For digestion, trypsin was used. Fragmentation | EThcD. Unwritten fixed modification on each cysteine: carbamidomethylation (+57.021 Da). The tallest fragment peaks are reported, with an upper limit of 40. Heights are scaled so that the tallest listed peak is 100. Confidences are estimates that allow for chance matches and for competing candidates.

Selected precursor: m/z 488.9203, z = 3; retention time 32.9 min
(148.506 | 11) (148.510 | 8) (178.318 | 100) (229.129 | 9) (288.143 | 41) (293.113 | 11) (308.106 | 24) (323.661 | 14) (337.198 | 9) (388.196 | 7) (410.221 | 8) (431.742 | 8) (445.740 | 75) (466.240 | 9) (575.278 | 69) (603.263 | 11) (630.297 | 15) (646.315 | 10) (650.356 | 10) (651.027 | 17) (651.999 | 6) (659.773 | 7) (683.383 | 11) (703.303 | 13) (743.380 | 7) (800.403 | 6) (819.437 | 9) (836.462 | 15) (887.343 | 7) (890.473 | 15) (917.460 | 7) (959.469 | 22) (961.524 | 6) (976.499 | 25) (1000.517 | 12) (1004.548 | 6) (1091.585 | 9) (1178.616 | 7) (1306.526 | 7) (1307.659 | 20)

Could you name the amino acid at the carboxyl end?
R, that is, arginine.

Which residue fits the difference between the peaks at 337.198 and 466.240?
With a residue mass of 129.043, glutamate (E) matches the gap of 129.042.

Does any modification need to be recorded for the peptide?
The answer is no.

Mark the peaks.
575.278 = y5, 646.315 = y6 +A, 323.661 = y6²⁺, 288.143 = z2 +ER, 630.297 = z6, 743.380 = z7 +I, 800.403 = z8 +G, 1000.517 = z10 +SL, 819.437 = b7, 410.221 = b7²⁺, 890.473 = b8 +A, 445.740 = b8²⁺, 337.198 = c2 +YR, 466.240 = c3 +E, 836.462 = c7, 1004.548 = c9 +AP, 1091.585 = c10 +S, 1178.616 = c11 +S, 1307.659 = c12 +E

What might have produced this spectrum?
YRESLGIAPSSER, 99%